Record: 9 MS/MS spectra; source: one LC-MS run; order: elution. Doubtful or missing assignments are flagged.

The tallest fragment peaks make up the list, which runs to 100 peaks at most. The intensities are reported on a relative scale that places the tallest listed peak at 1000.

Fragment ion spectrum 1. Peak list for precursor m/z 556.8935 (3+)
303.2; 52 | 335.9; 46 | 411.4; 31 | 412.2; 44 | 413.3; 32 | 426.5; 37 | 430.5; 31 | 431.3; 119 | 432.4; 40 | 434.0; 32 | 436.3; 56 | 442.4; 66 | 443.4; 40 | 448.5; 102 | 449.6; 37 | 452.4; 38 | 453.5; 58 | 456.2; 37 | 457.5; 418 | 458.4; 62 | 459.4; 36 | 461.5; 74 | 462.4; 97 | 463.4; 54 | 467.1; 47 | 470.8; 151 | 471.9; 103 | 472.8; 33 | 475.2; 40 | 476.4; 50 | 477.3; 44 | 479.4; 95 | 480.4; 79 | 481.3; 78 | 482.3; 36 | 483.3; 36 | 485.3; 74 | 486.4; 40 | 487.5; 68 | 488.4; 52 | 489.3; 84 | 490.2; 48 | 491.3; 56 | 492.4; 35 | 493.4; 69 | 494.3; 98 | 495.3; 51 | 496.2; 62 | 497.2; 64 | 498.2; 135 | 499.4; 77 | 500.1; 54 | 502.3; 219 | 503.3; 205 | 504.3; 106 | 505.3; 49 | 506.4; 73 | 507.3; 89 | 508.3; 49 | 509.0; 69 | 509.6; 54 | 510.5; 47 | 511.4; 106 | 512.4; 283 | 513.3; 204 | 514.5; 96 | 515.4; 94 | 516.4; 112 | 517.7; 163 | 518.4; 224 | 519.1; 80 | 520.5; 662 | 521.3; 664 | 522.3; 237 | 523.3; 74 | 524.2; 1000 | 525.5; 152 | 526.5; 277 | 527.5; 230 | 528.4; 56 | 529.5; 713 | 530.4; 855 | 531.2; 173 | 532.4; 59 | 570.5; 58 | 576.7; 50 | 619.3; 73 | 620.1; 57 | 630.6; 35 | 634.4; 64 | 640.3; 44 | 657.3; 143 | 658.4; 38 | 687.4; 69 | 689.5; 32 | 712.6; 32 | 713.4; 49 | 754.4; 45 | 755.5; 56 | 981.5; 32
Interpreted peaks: 303.2: y2 +QR; 431.3: y3 +Q; 502.3: y4 +A; 687.4: y6 +GQ; 457.5: y8++ +PE; 981.5: b9; 448.5: y8-H2O++; 657.3: b7-H3PO4; 470.8: b10-H3PO4++; 524.2: prec-H3PO4+++; 432.4: y3 M+1; 658.4: b7-H3PO4 M+1
Candidate sequences:
#1 NEGSES(ph)APEGQAQQR at M+1	85%
#2 NEGS(ph)ESAPEGQAQQR at M+1	5%
Too few site-determining ions to place the modification firmly.
Formula: C61H99N22O31P | Calculated mass: 1666.6584 Da | Intensity explained: 20% | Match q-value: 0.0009 | Precursor neutral mass: 1667.659 Da (M+1 peak)

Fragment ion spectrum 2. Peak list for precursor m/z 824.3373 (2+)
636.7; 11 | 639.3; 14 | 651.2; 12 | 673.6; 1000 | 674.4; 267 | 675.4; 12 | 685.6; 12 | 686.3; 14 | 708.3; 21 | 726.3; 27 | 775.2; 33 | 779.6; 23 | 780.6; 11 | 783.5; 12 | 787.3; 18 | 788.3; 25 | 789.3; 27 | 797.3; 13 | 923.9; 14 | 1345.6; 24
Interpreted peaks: none made
Candidate sequences: unknown
Precursor neutral mass: 1646.660 Da

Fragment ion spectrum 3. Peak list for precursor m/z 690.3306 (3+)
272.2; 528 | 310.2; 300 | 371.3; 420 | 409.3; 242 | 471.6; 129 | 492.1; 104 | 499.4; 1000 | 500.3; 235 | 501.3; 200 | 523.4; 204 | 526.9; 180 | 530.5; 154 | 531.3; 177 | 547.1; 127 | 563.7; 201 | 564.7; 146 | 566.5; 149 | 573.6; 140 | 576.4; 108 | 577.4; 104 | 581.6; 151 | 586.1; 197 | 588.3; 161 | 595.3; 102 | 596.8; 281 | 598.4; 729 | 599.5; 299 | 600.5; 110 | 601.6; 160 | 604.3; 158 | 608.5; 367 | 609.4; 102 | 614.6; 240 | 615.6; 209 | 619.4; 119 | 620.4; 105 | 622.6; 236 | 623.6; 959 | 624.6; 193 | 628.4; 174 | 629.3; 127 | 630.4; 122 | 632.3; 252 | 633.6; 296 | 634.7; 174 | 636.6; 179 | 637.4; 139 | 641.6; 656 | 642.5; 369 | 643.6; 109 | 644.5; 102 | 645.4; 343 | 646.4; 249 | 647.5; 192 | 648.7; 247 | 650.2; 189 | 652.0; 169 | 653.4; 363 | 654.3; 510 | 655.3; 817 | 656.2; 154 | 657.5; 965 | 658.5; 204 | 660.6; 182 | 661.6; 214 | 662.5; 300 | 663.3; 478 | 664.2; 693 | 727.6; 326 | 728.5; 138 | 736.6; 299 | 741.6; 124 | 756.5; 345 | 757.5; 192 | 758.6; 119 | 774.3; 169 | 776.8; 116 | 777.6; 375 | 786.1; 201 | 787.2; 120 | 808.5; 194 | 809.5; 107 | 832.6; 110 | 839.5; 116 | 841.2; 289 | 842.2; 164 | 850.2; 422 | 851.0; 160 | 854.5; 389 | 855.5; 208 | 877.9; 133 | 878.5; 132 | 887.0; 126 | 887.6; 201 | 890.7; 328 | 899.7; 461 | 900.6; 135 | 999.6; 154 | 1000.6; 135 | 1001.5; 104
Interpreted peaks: 272.2: y2 +PR; 371.3: y3 +V; 499.4: y4 +Q; 598.4: y5 +V; 756.5: y7 +AS; 608.5: y10++ +SEY(ph); 887.0: y15++; 523.4: b5; 854.5: b8 +PSF; 471.6: b9++ +S; 657.5: b11++ +EY(ph); 736.6: b13++ +AS; 786.1: b14++ +V; 850.2: b15++ +Q; 899.7: b16++ +V; 999.6: y8 or y17++; 500.3: y4 M+1; 599.5: y5 M+1; 757.5: y7 M+1; 855.5: b8 M+1
Candidate sequences:
#1 APKPEPSFSEY(ph)ASVQVPR	98%
Formula: C90H138N23O31P | Calculated mass: 2067.9667 Da | Error: +1.6 ppm | Intensity explained: 30% | Precursor neutral mass: 2067.970 Da

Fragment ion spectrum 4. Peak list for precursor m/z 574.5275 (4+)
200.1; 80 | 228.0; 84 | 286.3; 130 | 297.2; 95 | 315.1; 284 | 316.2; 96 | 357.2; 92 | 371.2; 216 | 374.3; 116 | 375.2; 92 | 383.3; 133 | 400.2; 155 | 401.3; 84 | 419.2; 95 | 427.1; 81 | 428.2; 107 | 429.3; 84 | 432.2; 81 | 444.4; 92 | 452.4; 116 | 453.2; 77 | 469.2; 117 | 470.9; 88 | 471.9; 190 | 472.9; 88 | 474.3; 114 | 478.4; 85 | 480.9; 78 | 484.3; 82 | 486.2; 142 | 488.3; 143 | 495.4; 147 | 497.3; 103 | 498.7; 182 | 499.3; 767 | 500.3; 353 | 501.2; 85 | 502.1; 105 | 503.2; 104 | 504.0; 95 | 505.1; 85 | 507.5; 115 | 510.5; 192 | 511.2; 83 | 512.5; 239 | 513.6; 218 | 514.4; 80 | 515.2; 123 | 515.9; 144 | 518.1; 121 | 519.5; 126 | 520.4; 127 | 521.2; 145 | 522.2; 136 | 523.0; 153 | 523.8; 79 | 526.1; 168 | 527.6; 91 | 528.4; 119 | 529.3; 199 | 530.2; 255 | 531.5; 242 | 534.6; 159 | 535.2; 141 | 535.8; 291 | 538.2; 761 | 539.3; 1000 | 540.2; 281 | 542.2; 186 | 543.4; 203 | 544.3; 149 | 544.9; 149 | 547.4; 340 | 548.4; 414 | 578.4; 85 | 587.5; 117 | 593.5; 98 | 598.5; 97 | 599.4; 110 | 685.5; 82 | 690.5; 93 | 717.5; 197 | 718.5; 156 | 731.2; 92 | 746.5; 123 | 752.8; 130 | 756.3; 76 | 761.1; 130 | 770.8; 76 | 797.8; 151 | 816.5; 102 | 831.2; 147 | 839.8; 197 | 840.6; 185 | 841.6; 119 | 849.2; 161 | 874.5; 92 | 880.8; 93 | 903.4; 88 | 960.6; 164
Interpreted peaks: 371.2: y3 +VPR; 499.3: y4 +Q; 598.5: y5 +V; 685.5: y6 +S; 756.3: y7 +A; 297.2: b3 +QPA
Candidate sequences:
#1 QPAPKPEPSFSEY(ph)ASVQVPR at M+1	85%
Formula: C100H153N26O34P | Calculated mass: 2293.0780 Da | Intensity explained: 8% | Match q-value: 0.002 | Precursor neutral mass: 2294.081 Da (M+1 peak)

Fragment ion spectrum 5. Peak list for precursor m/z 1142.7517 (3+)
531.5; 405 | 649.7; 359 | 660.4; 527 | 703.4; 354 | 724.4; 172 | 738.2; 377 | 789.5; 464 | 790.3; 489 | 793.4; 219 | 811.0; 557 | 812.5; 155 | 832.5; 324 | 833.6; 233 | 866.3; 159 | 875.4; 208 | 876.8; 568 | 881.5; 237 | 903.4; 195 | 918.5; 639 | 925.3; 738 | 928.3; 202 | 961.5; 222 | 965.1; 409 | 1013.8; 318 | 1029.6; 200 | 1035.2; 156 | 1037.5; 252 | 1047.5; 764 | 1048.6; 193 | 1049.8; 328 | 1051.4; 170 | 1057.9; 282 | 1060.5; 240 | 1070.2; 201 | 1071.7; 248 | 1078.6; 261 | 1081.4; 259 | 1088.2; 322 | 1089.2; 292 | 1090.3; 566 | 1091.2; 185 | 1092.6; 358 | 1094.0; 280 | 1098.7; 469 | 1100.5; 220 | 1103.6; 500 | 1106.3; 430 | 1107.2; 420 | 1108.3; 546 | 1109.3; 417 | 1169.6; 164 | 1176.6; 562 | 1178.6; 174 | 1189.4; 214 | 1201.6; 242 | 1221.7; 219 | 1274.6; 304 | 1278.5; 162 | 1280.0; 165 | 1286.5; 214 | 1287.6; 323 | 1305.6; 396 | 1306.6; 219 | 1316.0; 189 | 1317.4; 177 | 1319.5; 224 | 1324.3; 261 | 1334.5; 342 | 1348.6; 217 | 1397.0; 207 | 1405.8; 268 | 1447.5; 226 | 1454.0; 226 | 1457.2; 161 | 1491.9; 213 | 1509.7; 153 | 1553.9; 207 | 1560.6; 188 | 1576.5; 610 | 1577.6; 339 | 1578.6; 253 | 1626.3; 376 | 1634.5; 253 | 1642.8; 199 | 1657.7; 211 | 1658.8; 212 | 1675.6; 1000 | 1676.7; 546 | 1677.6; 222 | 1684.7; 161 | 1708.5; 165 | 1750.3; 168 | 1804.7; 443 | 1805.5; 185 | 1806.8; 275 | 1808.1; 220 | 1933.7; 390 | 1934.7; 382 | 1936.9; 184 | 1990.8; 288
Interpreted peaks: 531.5: y5; 660.4: y6 +E; 789.5: y7 +E; 918.5: y8 +E; 1047.5: y9 +E; 1176.6: y10 +E; 1305.6: y11 +E; 811.0: y14++ +EGE; 875.4: y15++ +E; 925.3: y16++ +V; 1405.8: y23++; 1576.5: b12; 1675.6: b13 +V; 1804.7: b14 +E; 1933.7: b15 +E; 1990.8: b16 +G; 1060.5: b17++ +E; 1189.4: b19++ +EE; 1447.5: b23++; 1029.6: y9-H2O; 1037.5: y17-H2O++; 1657.7: b13-H2O; 1051.4: b17-H2O++; 1048.6: y9 M+1; 1306.6: y11 M+1; 1577.6: b12 M+1; 1658.8: b13-H2O M+1; 1676.7: b13 M+1; 1805.5: b14 M+1; 1934.7: b15 M+1
Candidate sequences:
#1 EEIQDEEDDDDY(ph)VEEGEEEEEEEEGGLR at M+2	95%
Formula: C133H195N32O72P | Calculated mass: 3423.2319 Da | Intensity explained: 38% | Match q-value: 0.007 | Precursor neutral mass: 3425.233 Da (M+2 peak)

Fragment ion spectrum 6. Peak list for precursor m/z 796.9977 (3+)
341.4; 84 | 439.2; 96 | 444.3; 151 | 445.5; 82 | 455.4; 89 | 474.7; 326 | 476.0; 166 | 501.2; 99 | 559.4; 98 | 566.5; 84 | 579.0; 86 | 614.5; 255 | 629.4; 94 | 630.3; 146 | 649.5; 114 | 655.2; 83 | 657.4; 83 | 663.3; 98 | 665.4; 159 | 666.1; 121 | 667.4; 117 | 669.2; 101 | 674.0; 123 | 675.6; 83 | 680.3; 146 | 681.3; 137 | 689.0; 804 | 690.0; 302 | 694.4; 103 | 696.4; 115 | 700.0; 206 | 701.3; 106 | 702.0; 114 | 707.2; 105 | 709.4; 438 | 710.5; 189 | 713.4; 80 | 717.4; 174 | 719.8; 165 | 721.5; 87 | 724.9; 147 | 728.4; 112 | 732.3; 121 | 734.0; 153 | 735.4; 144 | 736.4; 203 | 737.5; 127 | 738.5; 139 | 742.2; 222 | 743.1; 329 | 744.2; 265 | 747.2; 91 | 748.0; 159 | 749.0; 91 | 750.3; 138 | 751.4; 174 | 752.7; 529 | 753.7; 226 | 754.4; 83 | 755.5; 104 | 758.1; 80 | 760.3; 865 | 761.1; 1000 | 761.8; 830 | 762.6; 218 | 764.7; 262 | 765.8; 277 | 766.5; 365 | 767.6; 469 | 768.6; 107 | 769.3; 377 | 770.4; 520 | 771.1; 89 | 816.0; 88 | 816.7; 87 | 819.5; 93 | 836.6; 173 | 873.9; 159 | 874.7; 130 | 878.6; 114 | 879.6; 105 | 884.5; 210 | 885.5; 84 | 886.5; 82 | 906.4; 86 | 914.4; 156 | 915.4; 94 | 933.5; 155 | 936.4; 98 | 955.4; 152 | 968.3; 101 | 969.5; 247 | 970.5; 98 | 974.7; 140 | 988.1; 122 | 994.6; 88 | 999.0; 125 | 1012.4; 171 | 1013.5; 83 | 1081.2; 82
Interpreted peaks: 444.3: y4; 630.3: y6 +SV; 717.4: y7 +S; 933.5: y9 +DT; 689.0: y13++; 752.7: y14++ +Q; 873.9: y16++ +LE; 1012.4: b8; 728.4: b12++; 914.4: b8-H3PO4 or b16-H2O++; 1013.5: b8 M+1
Candidate sequences:
#1 EES(ph)SELEQPFAQDTSSVGPDR at M+1	45%
#2 EESS(ph)ELEQPFAQDTSSVGPDR at M+1	45%
Too few site-determining ions to place the modification firmly.
Precursor neutral mass: 2387.971 Da (M+1 peak)

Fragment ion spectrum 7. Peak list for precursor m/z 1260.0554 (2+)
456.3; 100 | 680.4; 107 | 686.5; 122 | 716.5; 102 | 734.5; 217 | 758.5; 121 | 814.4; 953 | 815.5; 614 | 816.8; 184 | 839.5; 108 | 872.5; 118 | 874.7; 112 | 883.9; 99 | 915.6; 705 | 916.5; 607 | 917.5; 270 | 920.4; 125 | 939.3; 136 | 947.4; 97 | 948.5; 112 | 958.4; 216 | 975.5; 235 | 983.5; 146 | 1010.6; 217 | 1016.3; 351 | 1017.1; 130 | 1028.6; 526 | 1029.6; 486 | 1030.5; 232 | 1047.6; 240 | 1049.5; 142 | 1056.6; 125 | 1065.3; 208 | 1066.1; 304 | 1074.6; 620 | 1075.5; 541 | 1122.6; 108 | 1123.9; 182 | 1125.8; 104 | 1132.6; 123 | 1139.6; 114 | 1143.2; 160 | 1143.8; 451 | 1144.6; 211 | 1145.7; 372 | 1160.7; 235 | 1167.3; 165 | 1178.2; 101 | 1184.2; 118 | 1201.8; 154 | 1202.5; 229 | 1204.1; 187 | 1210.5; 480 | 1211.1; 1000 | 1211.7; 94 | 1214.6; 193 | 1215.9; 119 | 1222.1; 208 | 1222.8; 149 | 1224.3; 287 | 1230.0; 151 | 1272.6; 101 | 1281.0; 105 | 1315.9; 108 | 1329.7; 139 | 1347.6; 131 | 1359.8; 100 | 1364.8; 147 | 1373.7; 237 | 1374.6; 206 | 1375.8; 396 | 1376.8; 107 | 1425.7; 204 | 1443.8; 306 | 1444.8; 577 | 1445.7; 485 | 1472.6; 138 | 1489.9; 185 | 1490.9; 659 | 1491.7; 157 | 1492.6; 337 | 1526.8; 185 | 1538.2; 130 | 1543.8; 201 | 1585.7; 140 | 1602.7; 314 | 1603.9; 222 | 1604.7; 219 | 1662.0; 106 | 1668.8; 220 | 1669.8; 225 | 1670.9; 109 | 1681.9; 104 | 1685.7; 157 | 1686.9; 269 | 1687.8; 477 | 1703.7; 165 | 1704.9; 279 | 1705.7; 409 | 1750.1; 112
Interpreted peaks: 814.4: y6; 915.6: y7 +T; 1028.6: y8 +I; 1143.8: y9 +D; 1373.7: y11 +DN[+0.9840]; 1444.8: y12 +A; 1543.8: y13 +V; 839.5: b8; 1705.7: b16; 456.3: y4-H3PO4; 716.5: y6-H3PO4; 1160.7: y10-H3PO4; 958.4: b9-H2O; 948.5: a9; 1211.1: prec-H3PO4++; 815.5: y6 M+1; 1144.6: y9 M+1; 1374.6: y11 M+1; 1445.7: y12 M+1
Candidate sequences:
#1 LC[+58.0055]DFGSASHVADN[+0.9840]DITPYLVS[+79.9663]R	75%
#2 LC[+58.0055]DFGSASHVADNDITPYLVS[+79.9663]R at M+1	15%
The 1 Da shift has two readings: isotope or deamidation.
Precursor neutral mass: 2518.096 Da

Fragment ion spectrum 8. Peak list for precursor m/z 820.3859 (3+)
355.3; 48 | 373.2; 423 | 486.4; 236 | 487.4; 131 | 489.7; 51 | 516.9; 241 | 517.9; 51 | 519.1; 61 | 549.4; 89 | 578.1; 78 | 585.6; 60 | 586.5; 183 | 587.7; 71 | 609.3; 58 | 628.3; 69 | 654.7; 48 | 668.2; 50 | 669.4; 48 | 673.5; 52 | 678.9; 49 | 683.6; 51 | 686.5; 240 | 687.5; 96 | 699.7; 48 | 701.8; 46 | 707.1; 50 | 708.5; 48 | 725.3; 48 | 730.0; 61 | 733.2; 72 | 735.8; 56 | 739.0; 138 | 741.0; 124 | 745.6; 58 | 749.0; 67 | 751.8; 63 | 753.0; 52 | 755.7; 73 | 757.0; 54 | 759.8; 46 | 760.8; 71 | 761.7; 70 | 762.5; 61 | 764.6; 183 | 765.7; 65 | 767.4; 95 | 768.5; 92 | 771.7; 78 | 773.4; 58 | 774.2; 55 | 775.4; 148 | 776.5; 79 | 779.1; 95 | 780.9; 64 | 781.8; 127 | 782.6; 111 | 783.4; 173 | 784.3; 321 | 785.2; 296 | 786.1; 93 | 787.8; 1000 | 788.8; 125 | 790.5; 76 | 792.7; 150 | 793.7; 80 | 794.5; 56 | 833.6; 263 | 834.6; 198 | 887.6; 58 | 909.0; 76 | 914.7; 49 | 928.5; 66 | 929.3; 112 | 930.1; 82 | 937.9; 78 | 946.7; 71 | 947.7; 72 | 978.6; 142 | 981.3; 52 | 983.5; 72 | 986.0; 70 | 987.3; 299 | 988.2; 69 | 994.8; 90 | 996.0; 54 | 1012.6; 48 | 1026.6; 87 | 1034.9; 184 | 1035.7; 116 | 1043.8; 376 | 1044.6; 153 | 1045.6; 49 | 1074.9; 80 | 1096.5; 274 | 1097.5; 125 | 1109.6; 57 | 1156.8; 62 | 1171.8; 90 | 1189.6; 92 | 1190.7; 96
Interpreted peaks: 373.2: y3 +PEK; 486.4: y4 +L; 686.5: y6 +TV; 833.6: y7 +F; 946.7: y8 +L; 1171.8: y10 +PQ; 586.5: y10++; 987.3: b17++; 1043.8: b18++ +L; 355.3: y3-H2O; 1189.6: b11-H3PO4; 994.8: b18-H3PO4++; 764.6: b14-H3PO4++ or y14-H3PO4++; 787.8: prec-H3PO4+++; 687.5: y6 M+1
Candidate sequences:
#1 KIEEAM(ox)DGSET(ph)PQLFTVLPEK at M+1	60%
#2 KIEEAM(ox)DGS(ph)ETPQLFTVLPEK at M+1	30%
#3 KIEEAM(ox)DGSET(ph)PQ(deam)LFTVLPEK	10%
Precursor neutral mass: 2458.136 Da (M+1 peak)

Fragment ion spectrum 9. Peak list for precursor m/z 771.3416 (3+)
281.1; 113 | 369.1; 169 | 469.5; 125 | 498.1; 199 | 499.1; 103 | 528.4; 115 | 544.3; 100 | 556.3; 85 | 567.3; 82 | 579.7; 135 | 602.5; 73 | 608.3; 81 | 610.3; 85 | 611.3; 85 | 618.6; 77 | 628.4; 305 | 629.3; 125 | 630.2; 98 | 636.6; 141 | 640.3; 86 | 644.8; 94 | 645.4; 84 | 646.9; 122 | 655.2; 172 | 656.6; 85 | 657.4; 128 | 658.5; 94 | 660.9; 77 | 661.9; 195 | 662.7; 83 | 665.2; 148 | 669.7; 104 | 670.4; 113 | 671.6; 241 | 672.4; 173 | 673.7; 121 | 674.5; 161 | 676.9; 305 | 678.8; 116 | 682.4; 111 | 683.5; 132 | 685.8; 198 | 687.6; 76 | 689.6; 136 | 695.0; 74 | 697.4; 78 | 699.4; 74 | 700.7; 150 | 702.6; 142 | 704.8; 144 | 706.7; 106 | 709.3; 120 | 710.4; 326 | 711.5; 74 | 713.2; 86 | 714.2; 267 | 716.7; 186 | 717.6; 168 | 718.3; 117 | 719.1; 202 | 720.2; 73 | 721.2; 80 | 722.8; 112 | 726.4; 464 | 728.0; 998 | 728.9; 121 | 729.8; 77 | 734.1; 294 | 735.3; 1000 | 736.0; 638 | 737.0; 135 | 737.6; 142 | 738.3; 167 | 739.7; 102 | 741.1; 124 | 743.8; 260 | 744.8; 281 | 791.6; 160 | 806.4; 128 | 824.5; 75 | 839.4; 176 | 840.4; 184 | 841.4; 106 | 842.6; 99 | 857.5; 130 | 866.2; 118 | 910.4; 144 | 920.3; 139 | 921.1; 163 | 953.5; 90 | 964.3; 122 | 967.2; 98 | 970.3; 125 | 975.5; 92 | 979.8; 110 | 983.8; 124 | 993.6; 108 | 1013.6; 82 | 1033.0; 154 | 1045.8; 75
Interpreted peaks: none made
Candidate sequences: none found
Precursor neutral mass: 2311.003 Da

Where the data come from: Source organism: Homo sapiens. Experimental condition: strain: HEK293 SHP2 knockout; material: cells; genotype: SHP2 C459S/D425A substrate-trapping mutant; treatment: EGF; extract: global, PT66 phosphotyrosine antibody and PolyMAC enrichment. The proteins were cleaved with trypsin. Fragmentation: CID; instrument: LTQ Orbitrap Velos. Fragments were measured at unit resolution, so match them within 0.5 m/z.